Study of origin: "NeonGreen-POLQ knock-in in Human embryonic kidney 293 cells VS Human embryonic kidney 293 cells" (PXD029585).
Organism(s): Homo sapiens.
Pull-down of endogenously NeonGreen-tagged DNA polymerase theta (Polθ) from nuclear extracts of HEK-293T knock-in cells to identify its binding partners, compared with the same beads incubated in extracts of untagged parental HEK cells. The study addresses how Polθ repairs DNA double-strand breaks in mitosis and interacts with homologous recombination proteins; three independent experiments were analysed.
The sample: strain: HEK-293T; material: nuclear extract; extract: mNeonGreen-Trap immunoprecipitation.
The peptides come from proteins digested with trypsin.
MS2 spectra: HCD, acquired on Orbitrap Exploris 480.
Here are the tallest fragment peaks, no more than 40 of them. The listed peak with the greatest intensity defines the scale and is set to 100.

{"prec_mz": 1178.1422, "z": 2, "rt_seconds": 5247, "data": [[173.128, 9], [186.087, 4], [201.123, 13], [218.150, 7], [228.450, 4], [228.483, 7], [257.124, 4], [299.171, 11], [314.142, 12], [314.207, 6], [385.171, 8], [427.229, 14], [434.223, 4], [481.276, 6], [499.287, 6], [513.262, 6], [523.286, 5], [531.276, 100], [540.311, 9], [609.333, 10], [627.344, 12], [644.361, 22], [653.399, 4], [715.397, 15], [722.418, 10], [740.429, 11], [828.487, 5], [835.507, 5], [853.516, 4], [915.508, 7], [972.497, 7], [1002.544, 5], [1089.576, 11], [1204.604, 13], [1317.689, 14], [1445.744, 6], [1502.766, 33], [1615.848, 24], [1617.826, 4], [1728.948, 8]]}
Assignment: TVLGQQILGQLDSSSLALPSEAK, 0.99
Monoisotopic mass: 2354.2693 Da; Mass error: +0.2 ppm; Intensity explained: 89%; Observed mass: 2354.270 Da
Explained peaks:
218.150 y2
434.223 y4
531.276 y5
644.361 y6
715.397 y7
828.487 y8
915.508 y9
1002.544 y10
1089.576 y11
1204.604 y12
1317.689 y13
1445.744 y14
1502.766 y15
1615.848 y16
1728.948 y17
201.123 b2
314.207 b3
499.287 b5
627.344 b6
740.429 b7
853.516 b8
513.262 y5-H2O
481.276 b5-H2O
609.333 b6-H2O
722.418 b7-H2O
835.507 b8-H2O
173.128 a2
186.087 internal GQ
257.124 internal QQ
299.171 internal LGQ
385.171 internal PSEA
427.229 internal LGQQ